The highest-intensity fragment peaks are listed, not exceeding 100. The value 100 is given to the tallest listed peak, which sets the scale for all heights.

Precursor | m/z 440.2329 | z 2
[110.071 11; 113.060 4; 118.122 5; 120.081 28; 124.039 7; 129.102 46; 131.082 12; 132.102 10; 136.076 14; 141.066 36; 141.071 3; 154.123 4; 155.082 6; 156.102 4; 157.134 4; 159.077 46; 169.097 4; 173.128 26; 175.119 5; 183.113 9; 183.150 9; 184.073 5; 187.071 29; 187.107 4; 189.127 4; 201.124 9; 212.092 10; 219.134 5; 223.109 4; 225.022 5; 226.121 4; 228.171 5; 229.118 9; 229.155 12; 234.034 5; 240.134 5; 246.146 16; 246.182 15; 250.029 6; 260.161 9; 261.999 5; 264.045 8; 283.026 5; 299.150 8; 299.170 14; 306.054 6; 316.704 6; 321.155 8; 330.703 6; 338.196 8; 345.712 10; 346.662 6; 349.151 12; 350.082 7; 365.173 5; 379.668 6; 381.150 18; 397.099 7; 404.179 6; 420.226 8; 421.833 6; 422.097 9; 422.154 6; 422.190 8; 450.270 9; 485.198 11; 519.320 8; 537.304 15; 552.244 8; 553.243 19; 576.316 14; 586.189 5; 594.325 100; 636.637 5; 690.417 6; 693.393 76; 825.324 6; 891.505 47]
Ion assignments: 246.182 y2+ +KV, 450.270 y4+ +GF, 537.304 y5+ +S, 594.325 y6+ +G, 693.393 y7+ +V, 187.071 b2+ +GE, 228.171 y2-H2O+, 229.155 y2-NH3+, 576.316 y6-H2O+, 338.196 y7-H2O++, 159.077 a2+, 349.151 int(GSGF), 420.226 int(SGFK), 120.081 Imm-F
Leading candidate: GEVGSGFKV
ID confidence: high
Competing matches: n/a
Calculated mass: 878.4498 Da
Matched intensity: 39%
Source protein: Very long-chain specific acyl-CoA dehydrogenase, mitochondrial (ACADVL, P49748)
Location: 324-332
Species: Homo sapiens
Measured neutral mass: 878.451 Da
Stretches of unproven order: G1-E2, G6-F7, K8-V9

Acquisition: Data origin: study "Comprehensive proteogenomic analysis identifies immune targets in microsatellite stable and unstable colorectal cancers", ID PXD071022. The material is from Homo sapiens. The sample: material: primary tumor tissue (colon); clinical group: colorectal adenocarcinoma; extract: HLA class I peptides (W6/32 immunoprecipitation). The peptides were measured without protease digestion. Recorded on Orbitrap Ascend.